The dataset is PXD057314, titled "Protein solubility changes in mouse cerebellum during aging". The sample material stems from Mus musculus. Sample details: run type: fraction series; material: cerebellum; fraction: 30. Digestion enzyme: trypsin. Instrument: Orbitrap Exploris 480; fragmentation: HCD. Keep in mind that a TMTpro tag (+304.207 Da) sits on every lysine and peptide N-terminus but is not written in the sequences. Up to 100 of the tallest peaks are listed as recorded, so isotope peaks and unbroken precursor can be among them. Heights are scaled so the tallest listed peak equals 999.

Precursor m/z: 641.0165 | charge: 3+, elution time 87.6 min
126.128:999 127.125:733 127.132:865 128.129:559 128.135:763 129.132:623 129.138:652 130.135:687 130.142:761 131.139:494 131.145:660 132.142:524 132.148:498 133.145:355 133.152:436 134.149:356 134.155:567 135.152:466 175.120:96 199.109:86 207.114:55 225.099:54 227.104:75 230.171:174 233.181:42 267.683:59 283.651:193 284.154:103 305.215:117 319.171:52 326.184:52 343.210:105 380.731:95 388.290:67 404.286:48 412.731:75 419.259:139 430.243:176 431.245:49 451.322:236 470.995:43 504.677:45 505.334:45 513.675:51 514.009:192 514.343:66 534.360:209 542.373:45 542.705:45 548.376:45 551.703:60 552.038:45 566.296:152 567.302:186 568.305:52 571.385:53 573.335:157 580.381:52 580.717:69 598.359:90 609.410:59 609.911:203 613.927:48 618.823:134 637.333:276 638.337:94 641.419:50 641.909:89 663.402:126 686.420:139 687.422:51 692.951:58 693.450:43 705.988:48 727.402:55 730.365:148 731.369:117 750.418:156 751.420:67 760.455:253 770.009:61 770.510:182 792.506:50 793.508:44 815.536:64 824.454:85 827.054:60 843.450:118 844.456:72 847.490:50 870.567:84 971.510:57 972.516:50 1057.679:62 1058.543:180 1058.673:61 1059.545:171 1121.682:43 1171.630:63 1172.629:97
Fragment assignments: reporter = 126.128; reporter = 127.125; reporter = 127.132; reporter = 128.129; reporter = 128.135; reporter = 129.132; reporter = 129.138; reporter = 130.135; reporter = 130.142; reporter = 131.139; reporter = 131.145; reporter = 132.142; reporter = 132.148; reporter = 133.145; reporter = 133.152; reporter = 134.149; reporter = 134.155; reporter = 135.152; y1 = 175.120; y4-NH3 2+ = 207.114; whole tag = 305.215; y3-NH3 = 326.184; y3 = 343.210; b1 = 419.259; y4 = 430.243; y4 M+1 = 431.245; b2 = 566.296; y5 = 567.302; y5 M+1 = 568.305; b3-CH4SO = 573.335; b3 = 637.333; b3 M+1 = 638.337; b4-CH4SO = 686.420; b4-CH4SO M+1 = 687.422; y6 = 730.365; y6 M+1 = 731.369; b4 = 750.418; b4 M+1 = 751.420; y7 = 843.450; y7 M+1 = 844.456; y8 = 971.510; y8 M+1 = 972.516; y9 = 1058.543; y9 M+1 = 1059.545; y10 = 1171.630
Best match: NM[+15.9949]ALLSQLYHSPAR
Reliability: 99%
PTMs: oxidation on M2; Formula: C78[13C]7H138N22[15N]2O24S; Error: +3.4 ppm; Cleavages seen: 12 of 13; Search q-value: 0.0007; From protein: ELAV-like protein 1 (Elavl1, P70372); Residues: 192-205; Observed mass: 1920.028 Da; Stretches of unproven order: P12-A13